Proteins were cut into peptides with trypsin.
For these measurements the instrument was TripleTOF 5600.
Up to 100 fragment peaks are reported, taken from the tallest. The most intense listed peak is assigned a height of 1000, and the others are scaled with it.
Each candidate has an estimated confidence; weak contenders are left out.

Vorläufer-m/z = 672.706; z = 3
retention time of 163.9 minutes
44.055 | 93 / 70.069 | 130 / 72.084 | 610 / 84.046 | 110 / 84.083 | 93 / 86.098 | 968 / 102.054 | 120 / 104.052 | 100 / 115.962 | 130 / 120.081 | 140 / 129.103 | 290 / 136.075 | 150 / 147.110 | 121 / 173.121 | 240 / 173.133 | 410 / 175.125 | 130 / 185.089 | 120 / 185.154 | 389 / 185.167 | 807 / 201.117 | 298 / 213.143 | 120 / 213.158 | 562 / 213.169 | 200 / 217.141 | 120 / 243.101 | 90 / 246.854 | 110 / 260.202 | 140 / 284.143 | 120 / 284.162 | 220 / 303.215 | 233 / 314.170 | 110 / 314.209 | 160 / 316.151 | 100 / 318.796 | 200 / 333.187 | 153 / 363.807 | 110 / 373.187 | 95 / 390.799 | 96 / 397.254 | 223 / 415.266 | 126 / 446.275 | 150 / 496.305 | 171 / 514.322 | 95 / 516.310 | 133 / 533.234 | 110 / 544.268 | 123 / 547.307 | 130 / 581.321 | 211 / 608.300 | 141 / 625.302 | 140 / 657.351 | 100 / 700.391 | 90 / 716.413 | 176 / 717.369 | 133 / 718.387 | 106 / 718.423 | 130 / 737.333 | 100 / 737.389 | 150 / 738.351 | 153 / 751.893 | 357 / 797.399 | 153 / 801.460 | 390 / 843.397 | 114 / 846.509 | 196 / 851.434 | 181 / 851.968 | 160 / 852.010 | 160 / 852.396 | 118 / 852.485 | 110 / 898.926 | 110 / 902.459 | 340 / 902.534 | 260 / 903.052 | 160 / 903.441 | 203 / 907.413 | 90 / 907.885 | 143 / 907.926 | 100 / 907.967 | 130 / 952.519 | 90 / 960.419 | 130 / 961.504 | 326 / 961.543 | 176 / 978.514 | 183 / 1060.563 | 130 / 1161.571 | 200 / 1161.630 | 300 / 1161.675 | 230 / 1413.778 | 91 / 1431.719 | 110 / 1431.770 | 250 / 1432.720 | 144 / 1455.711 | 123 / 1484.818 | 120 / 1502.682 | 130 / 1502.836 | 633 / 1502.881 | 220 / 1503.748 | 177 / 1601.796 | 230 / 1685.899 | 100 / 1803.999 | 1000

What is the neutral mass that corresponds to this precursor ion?
With 1.00728 as the proton mass, (m/z − 1.00728) × 3 = 2015.096 Da.

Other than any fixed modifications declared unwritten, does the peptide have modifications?
No, none to report.

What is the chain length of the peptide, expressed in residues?
20 residues long.

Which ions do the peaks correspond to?
147.110 [y1 +K], 260.202 [y2 +L], 516.310 [y5 +ANA], 718.423 [y7 +TT], 846.509 [y8 +K], 961.543 [y9 +D], 1060.563 [y10 +V], 1161.630 [y11 +T], 581.321 [y11^2+], 1431.770 [y14 +GNV], 716.413 [y14^2+], 1502.836 [y15 +A], 751.893 [y15^2+], 801.460 [y16^2+ +V], 851.968 [y17^2+ +T], 1803.999 [y18 +T], 902.459 [y18^2+], 213.158 [b2 +LV], 314.209 [b3 +T], 415.266 [b4 +T], 514.322 [b5 +V], 700.391 [b14^2+], 1685.899 [b17 +TAN], 129.103 [y1-18], 1413.778 [y14-18], 1484.818 [y15-18], 397.254 [b4-18], 496.305 [b5-18], 185.167 [a2], 316.151 [int(TVD)], 72.084 [Imm-V], 84.083 [Imm-K-17], 86.098 [Imm-L/I]

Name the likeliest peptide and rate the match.
LVTTVAGNVTVDKTTANALK 99%

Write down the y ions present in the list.
y1, y2, y5, y7, y8, y9, y10, y11, y14, y15, y16, y17 and y18.

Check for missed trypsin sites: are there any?
Count: 1. Location: after K13.

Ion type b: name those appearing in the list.
b2, b3, b4, b5, b14 and b17.

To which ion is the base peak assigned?
m/z 1803.999: y18, the last 18 residues (TTVAGNVTVDKTTANALK), charge 1+.